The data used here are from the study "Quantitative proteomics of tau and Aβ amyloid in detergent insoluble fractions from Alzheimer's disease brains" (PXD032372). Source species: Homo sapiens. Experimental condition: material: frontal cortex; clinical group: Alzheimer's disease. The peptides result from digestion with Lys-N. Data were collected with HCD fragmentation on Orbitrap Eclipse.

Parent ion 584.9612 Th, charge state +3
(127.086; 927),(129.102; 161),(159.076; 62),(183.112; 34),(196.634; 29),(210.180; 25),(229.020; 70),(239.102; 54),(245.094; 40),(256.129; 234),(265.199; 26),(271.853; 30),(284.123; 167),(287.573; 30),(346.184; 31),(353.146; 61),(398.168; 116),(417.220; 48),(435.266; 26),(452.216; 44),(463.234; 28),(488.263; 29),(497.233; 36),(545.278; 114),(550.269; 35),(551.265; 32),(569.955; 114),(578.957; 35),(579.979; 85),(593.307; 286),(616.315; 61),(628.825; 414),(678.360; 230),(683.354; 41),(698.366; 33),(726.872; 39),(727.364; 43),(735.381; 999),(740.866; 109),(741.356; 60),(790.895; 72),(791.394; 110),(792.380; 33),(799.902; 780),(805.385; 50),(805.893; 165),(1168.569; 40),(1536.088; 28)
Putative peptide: [+57.0215]-PENVAPRSGATAGAAGGRG, probability 55%; alternatively PE[+57.0215]NVAPRSGATAGAAGGRG, probability 10%
Precursor neutral mass: 1751.862 Da
Peak assignments for the first candidate:
(127.086; 927) a1,(129.102; 161) unassigned,(159.076; 62) unassigned,(183.112; 34) unassigned,(196.634; 29) unassigned,(210.180; 25) unassigned,(229.020; 70) unassigned,(239.102; 54) unassigned,(245.094; 40) unassigned,(256.129; 234) a2,(265.199; 26) unassigned,(271.853; 30) unassigned,(284.123; 167) b2,(287.573; 30) unassigned,(346.184; 31) y4,(353.146; 61) unassigned,(398.168; 116) b3,(417.220; 48) y5,(435.266; 26) unassigned,(452.216; 44) unassigned,(463.234; 28) unassigned,(488.263; 29) unassigned,(497.233; 36) b4,(545.278; 114) y7,(550.269; 35) unassigned,(551.265; 32) unassigned,(569.955; 114) unassigned,(578.957; 35) parent-H2O+++,(579.979; 85) unassigned,(593.307; 286) y14++,(616.315; 61) y8,(628.825; 414) y15++,(678.360; 230) y16++,(683.354; 41) unassigned,(698.366; 33) unassigned,(726.872; 39) y17-NH3++,(727.364; 43) unassigned,(735.381; 999) y17++,(740.866; 109) unassigned,(741.356; 60) unassigned,(790.895; 72) y18-H2O++,(791.394; 110) y18-NH3++,(792.380; 33) unassigned,(799.902; 780) y18++,(805.385; 50) unassigned,(805.893; 165) unassigned,(1168.569; 40) unassigned,(1536.088; 28) unassigned